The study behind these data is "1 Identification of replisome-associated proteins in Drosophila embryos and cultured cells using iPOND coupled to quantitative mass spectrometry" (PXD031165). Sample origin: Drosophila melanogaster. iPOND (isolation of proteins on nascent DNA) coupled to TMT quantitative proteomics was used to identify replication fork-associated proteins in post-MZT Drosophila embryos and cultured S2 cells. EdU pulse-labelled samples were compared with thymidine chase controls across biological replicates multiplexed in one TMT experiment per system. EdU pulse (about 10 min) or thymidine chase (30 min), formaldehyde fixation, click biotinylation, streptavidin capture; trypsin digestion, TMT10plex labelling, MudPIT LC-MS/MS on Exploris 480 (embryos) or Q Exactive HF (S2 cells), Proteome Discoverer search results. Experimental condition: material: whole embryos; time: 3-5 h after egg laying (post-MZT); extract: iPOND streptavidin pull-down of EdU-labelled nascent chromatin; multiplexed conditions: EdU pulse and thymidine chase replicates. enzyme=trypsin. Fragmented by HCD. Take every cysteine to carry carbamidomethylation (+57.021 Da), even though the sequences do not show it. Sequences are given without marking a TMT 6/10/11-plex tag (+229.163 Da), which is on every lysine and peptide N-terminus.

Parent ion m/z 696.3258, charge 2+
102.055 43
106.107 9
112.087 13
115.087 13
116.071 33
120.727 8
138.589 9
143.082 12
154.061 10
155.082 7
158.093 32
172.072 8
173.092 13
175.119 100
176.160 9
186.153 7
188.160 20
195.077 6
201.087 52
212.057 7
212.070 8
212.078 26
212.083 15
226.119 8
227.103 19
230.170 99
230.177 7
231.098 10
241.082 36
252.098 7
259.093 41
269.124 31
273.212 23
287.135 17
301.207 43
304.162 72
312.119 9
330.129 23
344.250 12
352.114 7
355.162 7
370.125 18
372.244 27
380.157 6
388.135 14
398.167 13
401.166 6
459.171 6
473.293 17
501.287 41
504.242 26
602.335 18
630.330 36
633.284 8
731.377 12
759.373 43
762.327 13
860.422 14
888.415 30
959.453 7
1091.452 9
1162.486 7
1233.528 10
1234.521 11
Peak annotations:
175.119,y1 +R
304.162,y2 +E
504.242,y4 +AE
633.284,y5 +E
762.327,y6 +E
1091.452,y9 +AEE
301.207,b1 +A
372.244,b2 +A
501.287,b3 +E
630.330,b4 +E
759.373,b5 +E
888.415,b6 +E
959.453,b7 +A
158.093,y1-NH3
287.135,y2-NH3
273.212,a1
344.250,a2
473.293,a3
602.335,a4
731.377,a5
860.422,a6
173.092,int(AE-CO)
201.087,int(AE)
231.098,int(EE-CO)
241.082,int(EE-H2O)
259.093,int(EE)
312.119,int(AEE-H2O)
330.129,int(AEE)
370.125,int(EEE-H2O)
388.135,int(EEE)
459.171,int(AEEE)
102.055,immonium E
112.087,immonium R-NH3
230.170,intact tag
Peptide: AAEEEEAEER
Match probability: 99%
Modified residues: only the fixed ones
Formula: C53[13C]4H91N14[15N]O25
Theoretical neutral mass: 1390.6415 Da
Mass error: -3.2 ppm
Intensity explained: 74%
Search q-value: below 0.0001
From protein: Without children, isoform B (woc, A8JRE3)